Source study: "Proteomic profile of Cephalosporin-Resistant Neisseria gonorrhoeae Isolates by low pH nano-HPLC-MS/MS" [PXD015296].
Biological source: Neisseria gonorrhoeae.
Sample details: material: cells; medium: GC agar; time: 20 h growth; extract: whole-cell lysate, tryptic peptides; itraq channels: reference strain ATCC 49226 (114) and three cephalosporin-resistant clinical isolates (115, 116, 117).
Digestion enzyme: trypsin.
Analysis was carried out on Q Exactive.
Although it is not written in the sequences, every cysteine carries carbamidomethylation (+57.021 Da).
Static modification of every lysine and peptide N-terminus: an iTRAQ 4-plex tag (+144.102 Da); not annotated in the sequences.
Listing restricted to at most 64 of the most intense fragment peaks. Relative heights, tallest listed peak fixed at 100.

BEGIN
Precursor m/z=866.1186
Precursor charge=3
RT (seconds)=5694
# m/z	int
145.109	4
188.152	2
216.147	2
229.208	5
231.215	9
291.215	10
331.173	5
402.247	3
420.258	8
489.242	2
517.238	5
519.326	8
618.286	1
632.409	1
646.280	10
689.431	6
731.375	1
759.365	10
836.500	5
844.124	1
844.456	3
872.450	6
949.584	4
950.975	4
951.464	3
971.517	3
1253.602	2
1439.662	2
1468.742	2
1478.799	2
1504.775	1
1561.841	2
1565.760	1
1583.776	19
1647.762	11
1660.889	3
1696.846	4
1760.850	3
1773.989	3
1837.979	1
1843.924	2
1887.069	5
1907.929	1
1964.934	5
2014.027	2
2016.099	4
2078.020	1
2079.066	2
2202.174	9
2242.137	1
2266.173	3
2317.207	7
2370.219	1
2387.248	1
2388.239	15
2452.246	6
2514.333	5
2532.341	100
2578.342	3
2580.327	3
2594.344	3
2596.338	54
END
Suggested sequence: ADGEELLVM(+15.99)REEDIFGIVEK
Posterior probability: 99%
Close rivals: none found
Modifications: oxidation on M9 | Chemical formula: C108[13C]6H186N26[15N]2O38S | Monoisotopic mass: 2595.3346 Da | Matched intensity: 57% | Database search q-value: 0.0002 | Protein's organism: Neisseria gonorrhoeae | Precursor neutral mass: 2595.334 Da | Residues whose order the peaks leave open: G3-E4, R10-D13
Labelled peaks: 145.109: cleaved tag, 188.152: a1+, 216.147: b1+, 291.215: y1+, 331.173: b2+, 402.247: y2-H2O+, 420.258: y2+, 489.242: a4+, 517.238: b4+, 519.326: y3+, 618.286: a5+, 632.409: y4+, 646.280: b5+, 689.431: y5+, 759.365: b6+, 836.500: y6+, 844.456: a7+, 872.450: b7+, 949.584: y7+, 971.517: b8+, 1468.742: b12-CH4SO+, 1478.799: y11+, 1561.841: y12-CH4SO+, 1583.776: b13-CH4SO+, 1647.762: b13+, 1696.846: b14-CH4SO+, 1760.850: b14+, 1773.989: y14-CH4SO+, 1837.979: y14+, 1843.924: b15-CH4SO+, 1887.069: y15-CH4SO+, 1907.929: b15+, 1964.934: b16+, 2014.027: b17-CH4SO+, 2078.020: b17+, 2202.174: y18-CH4SO+, 2242.137: b19-CH4SO+, 2266.173: y18+, 2317.207: y19-CH4SO+, 2596.338: p+